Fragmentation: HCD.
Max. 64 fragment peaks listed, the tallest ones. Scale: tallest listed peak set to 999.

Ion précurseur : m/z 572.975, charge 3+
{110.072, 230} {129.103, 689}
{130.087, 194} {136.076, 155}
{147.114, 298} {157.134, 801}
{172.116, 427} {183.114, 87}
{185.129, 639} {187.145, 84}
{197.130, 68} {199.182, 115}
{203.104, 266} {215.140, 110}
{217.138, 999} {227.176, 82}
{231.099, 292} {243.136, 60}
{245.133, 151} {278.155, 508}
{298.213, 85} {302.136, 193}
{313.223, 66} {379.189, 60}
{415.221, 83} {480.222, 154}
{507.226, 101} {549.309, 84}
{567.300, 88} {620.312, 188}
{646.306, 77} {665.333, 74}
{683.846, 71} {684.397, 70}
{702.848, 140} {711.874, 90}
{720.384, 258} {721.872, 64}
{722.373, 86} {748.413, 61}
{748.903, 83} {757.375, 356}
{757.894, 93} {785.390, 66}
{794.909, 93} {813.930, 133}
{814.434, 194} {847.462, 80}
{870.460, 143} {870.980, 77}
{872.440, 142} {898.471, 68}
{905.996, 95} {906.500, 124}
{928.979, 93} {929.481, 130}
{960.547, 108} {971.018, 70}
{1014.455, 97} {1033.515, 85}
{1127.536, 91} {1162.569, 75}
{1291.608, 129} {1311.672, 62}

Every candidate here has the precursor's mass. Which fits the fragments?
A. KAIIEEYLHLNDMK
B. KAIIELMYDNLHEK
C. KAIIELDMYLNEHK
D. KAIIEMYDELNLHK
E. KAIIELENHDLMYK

Select A (KAIIEEYLHLNDMK). b and y ions with a match: 19 for A, 7 for B, 7 for C, 7 for D and 7 for E.

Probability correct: 99%
Peak assignments:
y1: 147.114
y2: 278.155
y4: 507.226
y5: 620.312
y6: 757.375
y6++: 379.189
y7: 870.460
y8: 1033.515
y9: 1162.569
y10: 1291.608
y10++: 646.306
y11++: 702.848
y13++: 794.909
b3: 313.223
b6: 684.397
b7: 847.462
b8: 960.547
b9++: 549.309
b12++: 720.384
y1-H2O: 129.103
y1-NH3: 130.087
b2-NH3: 183.114
b12-NH3++: 711.874
precursor-NH3+++: 567.300
int(AII): 298.213
int(HLND): 480.222
H immonium: 110.072
Y immonium: 136.076